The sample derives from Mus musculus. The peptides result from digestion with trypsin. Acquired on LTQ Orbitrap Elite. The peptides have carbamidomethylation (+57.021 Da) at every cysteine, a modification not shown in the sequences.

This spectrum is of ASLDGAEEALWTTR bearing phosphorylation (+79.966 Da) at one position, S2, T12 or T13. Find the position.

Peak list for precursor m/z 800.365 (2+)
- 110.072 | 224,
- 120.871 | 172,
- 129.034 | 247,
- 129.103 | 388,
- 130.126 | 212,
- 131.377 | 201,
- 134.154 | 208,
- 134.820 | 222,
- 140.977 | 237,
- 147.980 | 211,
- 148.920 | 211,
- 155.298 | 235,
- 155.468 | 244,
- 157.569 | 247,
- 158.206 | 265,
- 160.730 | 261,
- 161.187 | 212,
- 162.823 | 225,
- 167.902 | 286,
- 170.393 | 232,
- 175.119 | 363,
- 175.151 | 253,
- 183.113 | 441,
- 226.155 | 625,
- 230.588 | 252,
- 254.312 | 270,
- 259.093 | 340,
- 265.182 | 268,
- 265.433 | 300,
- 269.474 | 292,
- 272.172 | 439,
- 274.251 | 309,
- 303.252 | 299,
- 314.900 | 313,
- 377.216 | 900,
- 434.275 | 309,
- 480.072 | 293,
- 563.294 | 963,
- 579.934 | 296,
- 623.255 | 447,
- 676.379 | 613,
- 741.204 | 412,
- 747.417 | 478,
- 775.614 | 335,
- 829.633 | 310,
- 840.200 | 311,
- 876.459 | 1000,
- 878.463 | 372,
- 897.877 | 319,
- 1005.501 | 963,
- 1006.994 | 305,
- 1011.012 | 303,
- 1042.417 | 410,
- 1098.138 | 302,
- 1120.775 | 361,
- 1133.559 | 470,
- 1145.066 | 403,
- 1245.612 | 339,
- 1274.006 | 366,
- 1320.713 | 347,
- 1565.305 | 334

The site is S2, that is, AS[+79.9663]LDGAEEALWTTR. There is a fit between y4 at 563.294, y7 at 876.459 and y8 at 1005.501 and S2, and none between y4 at 563.294, y7 at 876.459 and y8 at 1005.501 and T12. Agreement with y4 at 563.294, y7 at 876.459 and y8 at 1005.501 is found for S2 but not for T13.

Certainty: 90%
Interpreted peaks: 175.119 -> y1, 377.216 -> y3, 563.294 -> y4, 676.379 -> y5, 747.417 -> y6, 876.459 -> y7, 1005.501 -> y8, 1133.559 -> y10